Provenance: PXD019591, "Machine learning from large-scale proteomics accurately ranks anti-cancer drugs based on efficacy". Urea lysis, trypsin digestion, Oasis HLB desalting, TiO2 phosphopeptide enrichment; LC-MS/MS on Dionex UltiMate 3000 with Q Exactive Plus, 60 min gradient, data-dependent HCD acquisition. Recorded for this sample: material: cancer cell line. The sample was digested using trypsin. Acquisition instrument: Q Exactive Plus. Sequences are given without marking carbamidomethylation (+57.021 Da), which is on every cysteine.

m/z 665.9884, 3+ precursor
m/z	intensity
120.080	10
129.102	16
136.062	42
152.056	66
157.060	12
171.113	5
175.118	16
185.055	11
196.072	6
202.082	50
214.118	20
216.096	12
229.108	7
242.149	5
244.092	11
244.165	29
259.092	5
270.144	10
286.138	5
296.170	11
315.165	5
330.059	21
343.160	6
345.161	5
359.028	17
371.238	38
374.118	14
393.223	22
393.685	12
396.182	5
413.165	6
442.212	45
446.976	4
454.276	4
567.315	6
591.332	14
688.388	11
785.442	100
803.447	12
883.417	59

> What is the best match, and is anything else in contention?
SNLDEEVNVIPPHT[Phospho]PVR
Match probability: 0.99

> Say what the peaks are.
y1 175.118, y3 371.238, y5²⁺ 345.161, y6²⁺ 393.685, y7 883.417, y7²⁺ 442.212, b2 202.082, b3 315.165, y4-H3PO4 454.276, y5-H3PO4 591.332, y5-H3PO4²⁺ 296.170, y6-H3PO4 688.388, y7-H3PO4 785.442, y7-H3PO4²⁺ 393.223, b2-NH3 185.055, b4-NH3 413.165, int. VN 214.118, int. EE 259.092, int. NLD 343.160, int. DEE 374.118

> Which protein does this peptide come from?
Retinoblastoma-associated protein (RB1, P06400), residues 360 to 376.

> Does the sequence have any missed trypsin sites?
Count: 0.

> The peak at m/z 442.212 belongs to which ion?
m/z 442.212 is identified as y7²⁺, representing the last 7 residues (PPHTPVR), charge 2+.

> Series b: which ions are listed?
b2 and b3.